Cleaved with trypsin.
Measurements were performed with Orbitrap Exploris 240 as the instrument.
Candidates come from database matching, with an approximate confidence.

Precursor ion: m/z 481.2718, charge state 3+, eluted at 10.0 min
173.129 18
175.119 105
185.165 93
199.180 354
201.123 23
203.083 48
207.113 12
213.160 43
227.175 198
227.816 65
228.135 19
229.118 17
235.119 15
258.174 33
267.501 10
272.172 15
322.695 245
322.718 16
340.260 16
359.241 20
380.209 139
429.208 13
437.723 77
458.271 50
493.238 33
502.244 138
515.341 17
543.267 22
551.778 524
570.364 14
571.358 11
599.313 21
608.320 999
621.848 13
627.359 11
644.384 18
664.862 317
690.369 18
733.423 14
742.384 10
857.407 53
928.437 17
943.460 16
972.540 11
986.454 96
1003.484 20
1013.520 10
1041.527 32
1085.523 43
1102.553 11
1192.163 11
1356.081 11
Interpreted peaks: 175.119 = y1; 359.241 = y3; 515.341 = y4; 258.174 = y4++; 644.384 = y5; 322.695 = y5++; 380.209 = y6++; 437.723 = y7++; 1003.484 = y8; 502.244 = y8++; 1102.553 = y9; 551.778 = y9++; 608.320 = y10++; 664.862 = y11++; 227.175 = b2; 340.260 = b3; 627.359 = y5-NH3; 742.384 = y6-NH3; 857.407 = y7-NH3; 429.208 = y7-NH3++; 986.454 = y8-NH3; 493.238 = y8-H2O++; 1085.523 = y9-NH3; 543.267 = y9-NH3++; 599.313 = y10-H2O++; 199.180 = a2; 185.165 = int. IV-CO; 201.123 = int. VE-CO; 213.160 = int. IV; 229.118 = int. VE
Ranking:
* ILIVEDDERLAR | very high, 99%
Modified residues: none; Precursor mass error: -0.0 ppm; Matched intensity: 89%; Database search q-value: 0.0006; Neutral mass: 1440.794 Da; Order not shown by the fragments: L10-A11